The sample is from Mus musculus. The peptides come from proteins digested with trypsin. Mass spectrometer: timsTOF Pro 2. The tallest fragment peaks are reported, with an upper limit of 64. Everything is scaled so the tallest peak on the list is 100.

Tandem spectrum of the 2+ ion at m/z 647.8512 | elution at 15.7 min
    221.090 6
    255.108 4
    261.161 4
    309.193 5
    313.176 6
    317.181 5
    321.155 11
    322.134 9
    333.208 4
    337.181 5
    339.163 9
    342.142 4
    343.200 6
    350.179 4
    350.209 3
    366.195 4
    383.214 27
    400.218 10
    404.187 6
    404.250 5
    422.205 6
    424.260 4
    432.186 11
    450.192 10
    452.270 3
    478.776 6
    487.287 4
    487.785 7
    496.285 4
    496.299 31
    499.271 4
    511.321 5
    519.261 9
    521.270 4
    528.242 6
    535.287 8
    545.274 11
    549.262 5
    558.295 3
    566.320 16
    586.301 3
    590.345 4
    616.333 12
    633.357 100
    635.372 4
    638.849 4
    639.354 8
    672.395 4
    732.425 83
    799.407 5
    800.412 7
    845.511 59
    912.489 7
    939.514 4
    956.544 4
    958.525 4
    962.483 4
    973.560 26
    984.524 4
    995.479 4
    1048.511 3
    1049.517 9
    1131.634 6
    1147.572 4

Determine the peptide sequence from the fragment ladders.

The precursor is at m/z 647.8512, its charge is 2+, and its neutral mass is 1293.688 Da.

y ladder, read from the C-terminal end, beginning with water plus a proton (19.018):
y? 383.214: +364.196 = a gap, left open
y? 496.299: +113.085 = L/I
y? 633.357: +137.058 = H
y? 732.425: +99.068 = V
y? 845.511: +113.086 = L/I
y? 973.560: +128.049 = Q
y? 1131.634: +158.074 = possibly A + S, or G + T (order not shown)
Delta (MH+ - last y): 163.06 = Y

b ladder (N-terminus first), start = proton (1.007):
b2 221.090: +220.083 = possibly G + Y (order not shown)
b4 450.192: +229.102 = possibly Q + T (order not shown)
b? 799.407: +349.215 = a gap, left open
b? 912.489: +113.082 = L/I
Interval from the last b ion to the full peptide (MH+ less H2O): 364.20 = a gap, left open

Between the cleavages of b 221.090 and y 1131.634, by the precursor mass: 57.02 = G
Between the cleavages of b 221.090 and y 973.560, by the precursor mass: 101.05 = T

What the steps support is YGTQLVHL(364.196 Da); they leave the rest open. L stands for leucine or isoleucine, which have the same mass.

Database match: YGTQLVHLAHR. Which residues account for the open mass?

AHR weighs 364.197, for the gap of 364.196.
The peptide's calculated mass is 1293.694 Da.

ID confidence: almost certain, 99%
Marked peaks:
221.090: b2
317.181: y5 2+
383.214: y3
400.218: GTQL internal
422.205: a4
432.186: b4-H2O
450.192: b4
478.776: y8-NH3 2+
487.287: y8 2+
496.299: y4
545.274: b5-H2O
566.320: y10 2+
616.333: y5-NH3
633.357: y5
638.849: precursor-H2O 2+
732.425: y6
799.407: b7
845.511: y7
912.489: b8
956.544: y8-NH3
973.560: y8
1131.634: y10